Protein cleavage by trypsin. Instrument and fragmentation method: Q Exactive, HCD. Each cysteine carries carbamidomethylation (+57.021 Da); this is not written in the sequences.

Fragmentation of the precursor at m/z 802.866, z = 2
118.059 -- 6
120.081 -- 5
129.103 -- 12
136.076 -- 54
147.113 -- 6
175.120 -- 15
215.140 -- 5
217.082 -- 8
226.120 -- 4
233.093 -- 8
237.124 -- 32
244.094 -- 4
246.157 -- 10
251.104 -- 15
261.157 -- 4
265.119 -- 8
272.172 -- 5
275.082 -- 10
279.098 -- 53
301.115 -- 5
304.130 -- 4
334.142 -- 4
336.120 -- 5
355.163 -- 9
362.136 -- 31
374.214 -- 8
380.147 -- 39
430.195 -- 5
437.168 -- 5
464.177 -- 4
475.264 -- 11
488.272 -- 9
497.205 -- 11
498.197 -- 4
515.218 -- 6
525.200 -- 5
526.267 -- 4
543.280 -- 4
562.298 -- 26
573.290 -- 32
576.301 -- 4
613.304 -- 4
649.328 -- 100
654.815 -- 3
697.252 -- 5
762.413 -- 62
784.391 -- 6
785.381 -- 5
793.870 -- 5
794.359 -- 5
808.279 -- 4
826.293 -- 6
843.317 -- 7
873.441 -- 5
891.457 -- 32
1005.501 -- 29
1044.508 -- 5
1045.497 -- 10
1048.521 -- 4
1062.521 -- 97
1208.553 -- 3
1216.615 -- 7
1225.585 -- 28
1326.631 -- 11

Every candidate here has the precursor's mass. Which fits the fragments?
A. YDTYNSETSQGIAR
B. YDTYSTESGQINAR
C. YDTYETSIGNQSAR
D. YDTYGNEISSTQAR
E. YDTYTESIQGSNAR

D

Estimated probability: 0.99
What each peak is: 136.076 imm(Y) | 175.120 y1 | 217.082 int. DT | 237.124 int. TY-CO | 244.094 int. NE | 246.157 y2 | 251.104 a2 | 265.119 int. TY | 279.098 b2 | 301.115 int. GNE | 362.136 b3-H2O | 374.214 y3 | 380.147 b3 | 437.168 int. DTYG | 464.177 int. YGNE | 475.264 y4 | 525.200 b4-H2O | 562.298 y5 | 649.328 y6 | 654.815 y12-H2O^2 | 697.252 b6-NH3 | 762.413 y7 | 794.359 precursor-NH3^2 | 826.293 b7-NH3 | 843.317 b7 | 873.441 y8-H2O | 891.457 y8 | 1005.501 y9 | 1044.508 y10-H2O | 1045.497 y10-NH3 | 1062.521 y10 | 1208.553 y11-NH3 | 1225.585 y11 | 1326.631 y12